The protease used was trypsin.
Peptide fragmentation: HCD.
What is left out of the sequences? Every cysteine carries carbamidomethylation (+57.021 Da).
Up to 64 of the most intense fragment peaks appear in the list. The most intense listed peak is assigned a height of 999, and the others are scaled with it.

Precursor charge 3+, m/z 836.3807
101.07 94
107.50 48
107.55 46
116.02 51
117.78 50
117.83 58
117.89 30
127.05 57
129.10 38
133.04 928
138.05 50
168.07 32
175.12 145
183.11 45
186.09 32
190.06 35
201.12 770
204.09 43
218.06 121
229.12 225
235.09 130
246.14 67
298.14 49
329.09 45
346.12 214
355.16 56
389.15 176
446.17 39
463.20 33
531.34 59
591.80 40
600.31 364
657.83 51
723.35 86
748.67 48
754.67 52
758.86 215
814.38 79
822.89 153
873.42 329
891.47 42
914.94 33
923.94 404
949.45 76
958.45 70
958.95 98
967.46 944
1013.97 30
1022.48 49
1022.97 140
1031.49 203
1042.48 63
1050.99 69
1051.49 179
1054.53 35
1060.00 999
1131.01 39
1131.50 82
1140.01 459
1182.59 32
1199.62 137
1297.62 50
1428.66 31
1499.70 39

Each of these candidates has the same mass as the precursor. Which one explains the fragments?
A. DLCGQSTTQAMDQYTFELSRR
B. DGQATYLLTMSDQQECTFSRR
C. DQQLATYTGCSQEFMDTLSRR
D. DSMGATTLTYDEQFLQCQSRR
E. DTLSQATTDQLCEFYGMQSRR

A
Number of matched b and y ions: 17 for A, 1 for B, 2 for C, 1 for D and 1 for E.

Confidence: high
Peaks accounted for: Q immonium 101.07, C(cam) immonium 133.04, y1 175.12, internal-GQ 186.09, internal-CG-CO 190.06, a2 201.12, internal-CG 218.06, b2 229.12, internal-CGQ 346.12, b3 389.15, b4 446.17, y4 531.34, y9-NH3 2+ 591.80, y9 2+ 600.31, y10 2+ 657.83, y11 2+ 723.35, y12 2+ 758.86, y13-NH3 2+ 814.38, y13 2+ 822.89, y14 2+ 873.42, y7-NH3 891.47, y15-H2O 2+ 914.94, y15 2+ 923.94, y16-H2O 2+ 958.45, y16-NH3 2+ 958.95, y16 2+ 967.46, y17-H2O 2+ 1022.48, y17-NH3 2+ 1022.97, y17 2+ 1031.49, y18-H2O 2+ 1050.99, y18-NH3 2+ 1051.49, y8-NH3 1054.53, y18 2+ 1060.00, y19-H2O 2+ 1131.01, y19-NH3 2+ 1131.50, y19 2+ 1140.01, y9-NH3 1182.59, y9 1199.62, y10-NH3 1297.62, y11-NH3 1428.66, y12-NH3 1499.70